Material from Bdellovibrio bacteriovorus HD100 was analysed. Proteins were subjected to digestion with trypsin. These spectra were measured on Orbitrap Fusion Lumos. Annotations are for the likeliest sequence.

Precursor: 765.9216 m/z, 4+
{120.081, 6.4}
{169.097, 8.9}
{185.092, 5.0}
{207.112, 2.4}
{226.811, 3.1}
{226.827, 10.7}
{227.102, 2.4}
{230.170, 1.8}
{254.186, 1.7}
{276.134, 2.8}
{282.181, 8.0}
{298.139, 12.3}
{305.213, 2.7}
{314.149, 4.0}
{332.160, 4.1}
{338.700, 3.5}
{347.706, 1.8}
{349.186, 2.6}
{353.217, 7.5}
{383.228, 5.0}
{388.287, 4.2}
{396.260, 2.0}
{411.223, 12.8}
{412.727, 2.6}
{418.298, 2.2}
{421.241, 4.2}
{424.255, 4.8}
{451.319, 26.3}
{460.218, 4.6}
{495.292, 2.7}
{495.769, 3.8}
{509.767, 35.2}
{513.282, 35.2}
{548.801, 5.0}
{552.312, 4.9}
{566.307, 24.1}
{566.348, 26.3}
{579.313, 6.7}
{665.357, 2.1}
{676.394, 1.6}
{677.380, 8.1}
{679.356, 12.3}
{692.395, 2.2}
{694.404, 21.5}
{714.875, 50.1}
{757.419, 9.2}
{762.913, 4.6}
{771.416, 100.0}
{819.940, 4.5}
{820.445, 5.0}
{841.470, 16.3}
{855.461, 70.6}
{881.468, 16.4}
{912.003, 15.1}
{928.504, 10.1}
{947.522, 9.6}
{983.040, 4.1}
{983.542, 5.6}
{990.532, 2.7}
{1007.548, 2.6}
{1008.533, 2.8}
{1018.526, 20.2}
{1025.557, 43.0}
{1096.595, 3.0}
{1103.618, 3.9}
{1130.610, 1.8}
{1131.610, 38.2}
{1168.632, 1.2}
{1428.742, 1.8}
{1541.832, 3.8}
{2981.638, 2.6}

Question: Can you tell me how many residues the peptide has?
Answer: 23 residues.

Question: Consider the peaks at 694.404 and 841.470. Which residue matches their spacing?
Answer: For a gap of 147.066, the match is phenylalanine (F), with residue mass 147.068.

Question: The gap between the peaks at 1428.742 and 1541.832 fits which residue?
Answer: The residue mass of leucine or isoleucine (L/I) is 113.084, which matches the gap of 113.090.

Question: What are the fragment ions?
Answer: 451.319 = y(1), 566.348 = y(2), 694.404 = y(3), 347.706 = y(3)^2+, 841.470 = y(4), 421.241 = y(4)^2+, 928.504 = y(5), 1025.557 = y(6), 513.282 = y(6)^2+, 1096.595 = y(7), 548.801 = y(7)^2+, 418.298 = b(1), 881.468 = b(5), 1018.526 = b(6), 509.767 = b(6)^2+, 1131.610 = b(7), 566.307 = b(7)^2+, 679.356 = b(9)^2+, 1428.742 = b(10), 714.875 = b(10)^2+, 1541.832 = b(11), 771.416 = b(11)^2+, 819.940 = b(12)^2+, 855.461 = b(13)^2+, 912.003 = b(14)^2+, 947.522 = b(15)^2+, 983.040 = b(16)^2+, 676.394 = y(3)-H2O, 677.380 = y(3)-NH3, 338.700 = y(3)-H2O^2+, 412.727 = y(4)-NH3^2+, 1007.548 = y(6)-H2O, 1008.533 = y(6)-NH3, 990.532 = a(6), 1103.618 = a(7), 169.097 = int(PA), 185.092 = int(PS), 227.102 = int(PE), 276.134 = int(FQ), 282.181 = int(ALP), 298.139 = int(PEA), 314.149 = int(PSF-H2O), 332.160 = int(PSF), 353.217 = int(ALPA), 411.223 = int(IPEA), 424.255 = int(PALAA), 460.218 = int(PSFQ), 495.292 = int(PALAAA), 579.313 = int(PEALPA), 120.081 = F immonium, 305.213 = whole tag, 820.445 = b(12)^2+ 13C, 983.542 = b(16)^2+ 13C

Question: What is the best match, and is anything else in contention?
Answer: {"[+304.2071]-LNGYEHIPEALPALAAAPSFQDK[+304.2071]": "99%"}

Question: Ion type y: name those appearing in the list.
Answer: y1, y2, y3, y4, y5, y6 and y7.